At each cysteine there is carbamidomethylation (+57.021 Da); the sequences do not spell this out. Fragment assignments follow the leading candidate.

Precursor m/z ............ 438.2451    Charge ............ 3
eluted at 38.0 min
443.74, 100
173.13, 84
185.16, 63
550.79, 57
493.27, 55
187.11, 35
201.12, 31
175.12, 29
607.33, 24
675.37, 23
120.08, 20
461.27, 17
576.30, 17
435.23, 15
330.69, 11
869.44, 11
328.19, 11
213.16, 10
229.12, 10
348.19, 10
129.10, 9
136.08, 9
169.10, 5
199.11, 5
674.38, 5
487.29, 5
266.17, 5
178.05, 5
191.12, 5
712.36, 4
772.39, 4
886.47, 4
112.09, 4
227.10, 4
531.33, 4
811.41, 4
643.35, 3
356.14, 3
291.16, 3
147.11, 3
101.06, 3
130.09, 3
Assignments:
112.09 imm. R-NH3
173.13 internal SI-CO
175.12 y_1
185.16 a_2
199.11 internal PE-CO
201.12 internal SI
213.16 b_2
227.10 internal PE
229.12 internal LD
266.17 y_4 2+
328.19 b_3
330.69 y_5 2+
356.14 internal PEE
435.23 y_7-NH3 2+
443.74 y_7 2+
493.27 y_8 2+
531.33 y_4
550.79 y_9 2+
607.33 y_10 2+
643.35 y_5-NH3
712.36 internal PEESIR
772.39 y_6-NH3
886.47 y_7
Match: VLDVPEESIRR (confident)
Mods: none; Error: -0.9 ppm; Explained intensity: 74%; Bond coverage: 7 of 10; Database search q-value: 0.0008; Neutral mass: 1311.713 Da; Residues the ladder does not order: P5-E6, S8-R10

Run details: Experimental condition: organism: Mycobacterium smegmatis; material: cell lysate immunoprecipitate; treatment: anti-FLAG pull-down; time: 12 h growth. Enzymatic digestion was performed using trypsin. Acquired on orbitrap with HCD.